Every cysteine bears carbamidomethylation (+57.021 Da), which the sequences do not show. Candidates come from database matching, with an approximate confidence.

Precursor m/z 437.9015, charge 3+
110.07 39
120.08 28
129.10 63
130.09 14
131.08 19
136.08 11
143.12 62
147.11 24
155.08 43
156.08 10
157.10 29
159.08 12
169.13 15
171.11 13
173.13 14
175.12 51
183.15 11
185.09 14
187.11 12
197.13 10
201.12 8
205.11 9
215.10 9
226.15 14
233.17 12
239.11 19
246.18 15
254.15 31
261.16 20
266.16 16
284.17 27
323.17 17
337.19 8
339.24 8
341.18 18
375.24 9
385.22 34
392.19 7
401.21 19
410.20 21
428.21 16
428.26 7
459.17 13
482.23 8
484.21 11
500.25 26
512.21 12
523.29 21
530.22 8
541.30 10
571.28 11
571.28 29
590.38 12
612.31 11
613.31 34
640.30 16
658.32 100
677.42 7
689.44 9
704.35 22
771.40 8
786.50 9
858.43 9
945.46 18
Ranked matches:
1. LPGVSSISADTHK 0.99
Formula: C56H94N16O20 | Calculated monoisotopic mass: 1310.6830 Da | Matched intensity: 43% | Order not shown by the fragments: L1-V4
Assigned peaks: 658.32: y6, 129.10: y1-H2O, 110.07: immonium H, 385.22: y3, 254.15: PGV internal, 571.28: y5, 284.17: y2, 500.25: y4, 147.11: y1, 523.29: b6-H2O, 341.18: PGVS internal, 945.46: y9, 266.16: y2-H2O, 640.30: y6-H2O, 428.21: PGVSS internal, 130.09: y1-NH3, 183.15: a2, 541.30: b6, 858.43: y8, 771.40: y7, 482.23: y4-H2O

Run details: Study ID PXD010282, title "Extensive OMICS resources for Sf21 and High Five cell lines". Organisms in this study: Spodoptera frugiperda and Trichoplusia ni. The sample: strain: Sf21; material: cells; extract: tryptic peptides, high pH reversed-phase prefractionated; method: MaxQuant Andromeda peak list, HCD FTMS. enzyme=trypsin. The peak lists were processed by MaxQuant, which moves fragments of known charge to their 1+ m/z.